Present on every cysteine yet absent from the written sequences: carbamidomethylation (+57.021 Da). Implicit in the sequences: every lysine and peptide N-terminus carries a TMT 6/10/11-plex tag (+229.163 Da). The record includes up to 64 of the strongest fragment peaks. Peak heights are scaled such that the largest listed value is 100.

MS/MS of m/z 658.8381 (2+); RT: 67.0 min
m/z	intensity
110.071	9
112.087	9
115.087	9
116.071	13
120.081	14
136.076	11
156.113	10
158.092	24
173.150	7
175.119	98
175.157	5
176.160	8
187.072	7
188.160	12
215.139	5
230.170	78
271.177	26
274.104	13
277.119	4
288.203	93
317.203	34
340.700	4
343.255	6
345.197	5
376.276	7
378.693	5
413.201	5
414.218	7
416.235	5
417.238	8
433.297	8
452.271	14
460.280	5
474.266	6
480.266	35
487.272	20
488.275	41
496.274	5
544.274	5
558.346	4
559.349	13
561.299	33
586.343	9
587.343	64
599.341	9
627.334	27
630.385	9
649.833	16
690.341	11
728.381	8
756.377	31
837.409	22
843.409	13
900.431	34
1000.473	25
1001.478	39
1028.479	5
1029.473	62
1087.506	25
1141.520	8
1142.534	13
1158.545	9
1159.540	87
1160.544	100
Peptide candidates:
- SYFQ[+0.9840]SGELR | 99%
Chemical formula: C56[13C]4H90N13[15N]O19; Explained intensity: 59%; Protein's organism: Synechococcus sp.; Neutral mass: 1315.662 Da; Order not shown by the fragments: none
Identified fragments:
- 112.087: immonium R-NH3
- 120.081: immonium F
- 136.076: immonium Y
- 158.092: y1-NH3
- 175.119: y1
- 187.072: int GE
- 230.170: tag ion
- 271.177: y2-NH3
- 274.104: int Q[+0.9840]SG
- 277.119: int FQ[+0.9840]
- 288.203: y2
- 317.203: b1
- 452.271: a2
- 474.266: y4
- 480.266: b2
- 544.274: y5-NH3
- 561.299: y5
- 599.341: a3
- 627.334: b3
- 649.833: precursor-H2O(2+)
- 690.341: y6
- 728.381: a4
- 756.377: b4
- 837.409: y7
- 843.409: b5
- 900.431: b6
- 1000.473: y8
- 1001.478: a7
- 1029.473: b7

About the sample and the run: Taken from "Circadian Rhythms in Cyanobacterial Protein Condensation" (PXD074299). The sample derives from Synechococcus elongatus PCC 7942 = FACHB-805. Sample details: strain: PCC 7942; time: dawn; extract: insoluble pellet fraction. Protein digestion was performed with trypsin. Mass spectrometer: Orbitrap Fusion Lumos. Fragmentation method: HCD.